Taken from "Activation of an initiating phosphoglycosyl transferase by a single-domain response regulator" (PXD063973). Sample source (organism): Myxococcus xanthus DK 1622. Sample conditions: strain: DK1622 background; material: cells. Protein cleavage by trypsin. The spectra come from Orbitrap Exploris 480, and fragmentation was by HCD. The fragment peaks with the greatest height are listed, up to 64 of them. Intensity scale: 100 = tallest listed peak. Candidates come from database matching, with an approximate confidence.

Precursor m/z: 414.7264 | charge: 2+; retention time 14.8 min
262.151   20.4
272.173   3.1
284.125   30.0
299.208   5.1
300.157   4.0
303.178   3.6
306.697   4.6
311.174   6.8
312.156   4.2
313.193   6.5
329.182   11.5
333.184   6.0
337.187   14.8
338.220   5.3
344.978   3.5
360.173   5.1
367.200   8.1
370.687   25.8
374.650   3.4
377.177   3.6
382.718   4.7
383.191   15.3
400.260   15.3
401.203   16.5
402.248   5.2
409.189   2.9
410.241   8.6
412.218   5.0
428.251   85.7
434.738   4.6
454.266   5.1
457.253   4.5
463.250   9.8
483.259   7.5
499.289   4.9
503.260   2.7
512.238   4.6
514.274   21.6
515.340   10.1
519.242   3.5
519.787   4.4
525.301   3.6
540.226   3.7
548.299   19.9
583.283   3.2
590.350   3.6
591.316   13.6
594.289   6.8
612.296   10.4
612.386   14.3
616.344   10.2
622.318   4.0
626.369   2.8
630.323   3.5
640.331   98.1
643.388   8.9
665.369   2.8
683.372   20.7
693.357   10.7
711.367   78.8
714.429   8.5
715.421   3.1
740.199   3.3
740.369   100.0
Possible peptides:
1. KAEVPDAV (prob. 99%)
PTMs: none; Molecular formula: C36H61N9O13; Matched intensity: 47%; Bonds covered: 5 of 7; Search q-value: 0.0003; Protein: Cytochrome c oxidase subunit 1 (ctaD, Q1CZF1); Location: 549-556; Observed mass: 827.438 Da; Order not shown by the fragments: K1-E3
Peak labels:
internal-PDA 284.13
internal-AEV 300.16
b3-H2O 311.17
b3-NH3 312.16
b3 329.18
y4-H2O 383.19
y4 401.20
b4-H2O 410.24
b4 428.25
b5 525.30
b6-H2O 622.32
b6 640.33
a7 683.37
b7-H2O 693.36
b7 711.37